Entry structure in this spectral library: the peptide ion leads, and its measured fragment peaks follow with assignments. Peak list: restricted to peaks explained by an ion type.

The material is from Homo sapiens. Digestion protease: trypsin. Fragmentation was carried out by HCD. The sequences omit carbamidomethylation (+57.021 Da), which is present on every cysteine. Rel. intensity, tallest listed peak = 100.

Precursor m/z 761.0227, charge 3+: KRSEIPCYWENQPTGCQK
129.103 10 <y1-H2O>
130.087 5 <y1-NH3>
136.076 16 <immonium Y>
147.113 9 <y1>
159.092 28 <immonium W>
189.087 2 <int SE-CO>
217.083 9 <int SE>
230.096 9 <int PC-CO>
243.108 5 <int NQ>
258.091 19 <int PC>
258.146 4 <y2-NH3>
275.172 4 <y2>
316.130 5 <int WE>
350.151 2 <int YW>
416.159 2 <int PTGC>
421.154 9 <int PCY>
435.203 5 <y3>
492.226 14 <y4>
501.280 13 <b4>
544.222 5 <int PTGCQ>
586.366 8 <a5>
593.273 9 <y5>
607.232 2 <int PCYW>
614.363 43 <b5>
672.311 4 <y6-H2O>
673.304 4 <y6-NH3>
690.325 100 <y6>
736.277 5 <int PCYWE>
796.376 4 <b12++>
800.372 4 <y7-H2O>
801.355 14 <y7-NH3>
818.390 4 <y7>
843.455 2 <a7>
871.450 6 <b7>
915.403 5 <y8-NH3>
932.428 32 <y8>
1006.515 11 <a8>
1034.514 19 <b8>
1043.466 4 <y9-H2O>
1044.458 10 <y9-NH3>
1061.471 21 <y9>
1192.604 2 <a9>
1193.608 2 <a9 13C>
1220.580 8 <b9>
1247.554 13 <y10>
1349.641 4 <b10>
1350.641 4 <b10 13C>
1410.628 4 <y11>
1463.672 2 <b11>
How sure: 0.99

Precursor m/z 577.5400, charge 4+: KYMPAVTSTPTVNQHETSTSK
110.072 14 <immonium H>
129.103 76 <y1-H2O>
130.087 25 <y1-NH3>
136.076 29 <immonium Y>
147.113 32 <y1>
234.145 18 <y2>
268.166 28 <int PAV>
280.165 10 <int PTV-H2O>
286.138 6 <int STP>
298.177 14 <int PTV>
300.139 4 <int MPA>
335.194 5 <y3>
369.213 14 <int PAVT>
405.195 6 <b3-H2O>
422.225 5 <y4>
423.206 27 <b3>
523.272 28 <y5>
591.297 100 <b5>
652.312 22 <y6>
690.363 60 <b6>
773.404 11 <b7-H2O>
789.373 27 <y7>
791.405 13 <b7>
860.437 14 <b8-H2O>
917.433 14 <y8>
1031.474 29 <y9>
1130.552 12 <y10>
1231.586 11 <y11>
1328.638 7 <y12>
How sure: 0.99

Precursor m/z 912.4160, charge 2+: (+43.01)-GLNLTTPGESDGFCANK
120.082 3 <immonium F>
129.103 4 <y1-H2O>
147.113 3 <y1>
200.140 5 <int LN-CO>
214.119 27 <b2>
228.135 21 <int LN>
261.156 8 <y2>
300.168 3 <a3>
328.162 78 <b3>
332.194 3 <y3>
341.221 3 <int LNL>
413.252 5 <a4>
441.246 41 <b4>
492.226 12 <y4>
524.283 15 <b5-H2O>
542.297 4 <b5>
625.333 13 <b6-H2O>
696.313 17 <y6>
898.374 12 <y8>
1027.417 3 <y9>
1163.477 4 <y11-H2O>
1181.490 100 <y11>
1282.537 24 <y12>
1383.590 20 <y13>
How sure: 0.99